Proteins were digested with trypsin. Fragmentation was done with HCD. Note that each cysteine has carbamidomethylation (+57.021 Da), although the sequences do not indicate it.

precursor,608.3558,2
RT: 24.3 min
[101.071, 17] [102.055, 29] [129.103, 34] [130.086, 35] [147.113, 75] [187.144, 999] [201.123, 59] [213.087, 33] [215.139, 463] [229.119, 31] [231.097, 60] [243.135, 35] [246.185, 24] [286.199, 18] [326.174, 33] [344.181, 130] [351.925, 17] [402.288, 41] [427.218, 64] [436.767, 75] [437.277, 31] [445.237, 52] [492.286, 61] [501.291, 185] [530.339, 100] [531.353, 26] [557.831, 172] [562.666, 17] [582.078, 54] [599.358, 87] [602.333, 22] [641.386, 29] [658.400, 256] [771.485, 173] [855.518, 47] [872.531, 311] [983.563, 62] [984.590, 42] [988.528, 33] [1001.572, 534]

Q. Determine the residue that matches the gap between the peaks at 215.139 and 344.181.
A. They sit 129.042 apart, and that matches glutamate (E) (residue mass 129.043).

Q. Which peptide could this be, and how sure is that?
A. {"TLETLQQRVK": "99%"}

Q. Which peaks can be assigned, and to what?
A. y1 +K = 147.11; y2 +V = 246.19; y3 +R = 402.29; y4 +Q = 530.34; y5 +Q = 658.40; y6 +L = 771.49; y7 +T = 872.53; y7^2 = 436.77; y8 +E = 1001.57; y8^2 = 501.29; y9^2 +L = 557.83; b2 +TL = 215.14; b3 +E = 344.18; y1-H2O = 129.10; y1-NH3 = 130.09; y8-H2O = 983.56; y8-H2O^2 = 492.29; b3-H2O = 326.17; b4-H2O = 427.22; a2 = 187.14; p-H2O^2 = 599.36; internal ET-H2O = 213.09; internal ET = 231.10; internal LE = 243.14; immonium Q = 101.07; immonium E = 102.06

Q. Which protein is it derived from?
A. Golgin subfamily A member 4 (GOLGA4, Q13439), residues 280 to 289.

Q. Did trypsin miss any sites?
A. No cut occurred after R8, so the count is 1.